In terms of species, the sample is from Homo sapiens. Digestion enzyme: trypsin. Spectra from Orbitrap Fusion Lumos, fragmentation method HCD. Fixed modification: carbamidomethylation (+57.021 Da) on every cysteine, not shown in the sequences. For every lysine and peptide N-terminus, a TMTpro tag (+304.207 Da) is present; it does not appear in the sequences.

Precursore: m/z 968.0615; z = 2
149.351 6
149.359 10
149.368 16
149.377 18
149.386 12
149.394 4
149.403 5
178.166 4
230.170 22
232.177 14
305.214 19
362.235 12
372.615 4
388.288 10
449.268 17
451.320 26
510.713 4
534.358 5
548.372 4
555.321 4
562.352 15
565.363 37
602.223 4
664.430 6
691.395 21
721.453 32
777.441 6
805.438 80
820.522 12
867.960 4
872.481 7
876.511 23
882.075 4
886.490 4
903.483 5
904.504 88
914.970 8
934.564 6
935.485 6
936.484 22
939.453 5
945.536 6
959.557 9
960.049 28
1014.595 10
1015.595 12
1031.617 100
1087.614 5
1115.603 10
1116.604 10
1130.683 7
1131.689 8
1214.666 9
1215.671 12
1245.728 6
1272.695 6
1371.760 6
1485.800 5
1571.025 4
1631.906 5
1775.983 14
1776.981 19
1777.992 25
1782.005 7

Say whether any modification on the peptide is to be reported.
No.

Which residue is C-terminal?
The residue is lysine (K).

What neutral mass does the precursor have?
Multiplying (m/z − 1.00728) by 2 gives a neutral mass of 1934.108 Da.

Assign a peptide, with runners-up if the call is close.
GSLENVPNVGVNK
Probability: 0.99
Could also be: none close

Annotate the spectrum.
y1 451.320 | y2 565.363 | y3 664.430 | y4 721.453 | y5 820.522 | y6 934.564 | y7 1031.617 | y8 1130.683 | b1 362.235 | b2 449.268 | b3 562.352 | b4 691.395 | b5 805.438 | b6 904.504 | b8 1115.603 | b9 1214.666 | y7-NH3 1014.595 | b6-H2O 886.490 | a3 534.358 | a5 777.441 | a6 876.511 | a8 1087.614 | precursor-NH3²⁺ 959.557 | cleaved tag 305.214 | y7-NH3 M+1 1015.595 | b8 M+1 1116.604 | y8 M+1 1131.689 | b9 M+1 1215.671